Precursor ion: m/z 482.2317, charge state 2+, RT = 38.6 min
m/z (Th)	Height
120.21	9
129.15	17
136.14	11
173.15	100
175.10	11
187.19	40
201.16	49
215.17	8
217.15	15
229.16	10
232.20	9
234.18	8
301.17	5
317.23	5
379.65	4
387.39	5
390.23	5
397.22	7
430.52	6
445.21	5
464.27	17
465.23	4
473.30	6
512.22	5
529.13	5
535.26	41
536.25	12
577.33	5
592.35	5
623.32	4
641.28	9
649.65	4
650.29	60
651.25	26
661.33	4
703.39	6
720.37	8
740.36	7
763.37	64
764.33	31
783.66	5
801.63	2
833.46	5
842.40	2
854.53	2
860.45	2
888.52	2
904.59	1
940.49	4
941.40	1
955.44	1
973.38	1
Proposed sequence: SLLDACEGR
Match probability: 0.99
Mods: none | Elemental formula: C38H66N12O15S | Calculated monoisotopic mass: 962.4491 Da | Organism: Mus musculus | Order not shown by the fragments: S1-L2, C6-E7
Peak labels: 173.15 [a2], 175.10 [y1], 201.16 [b2], 215.17 [y2-NH3], 232.20 [y2], 464.27 [y4], 465.23 [y4 M+1], 473.30 [parent-H2O 2+], 535.26 [y5], 536.25 [y5 M+1], 650.29 [y6], 651.25 [y6 M+1], 763.37 [y7], 764.33 [y7 M+1]

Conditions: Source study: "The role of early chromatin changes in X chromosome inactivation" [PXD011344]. Organism: Mus musculus. Sample details: strain: TX1072 female embryonic stem cell line or derived clone; material: embryonic stem cell nuclear extract; extract: anti-FLAG immunoprecipitation, on-bead digest. Protein cleavage by trypsin. Instrument: Orbitrap Fusion, HCD. MS2 resolution: low (0.5 m/z tolerance).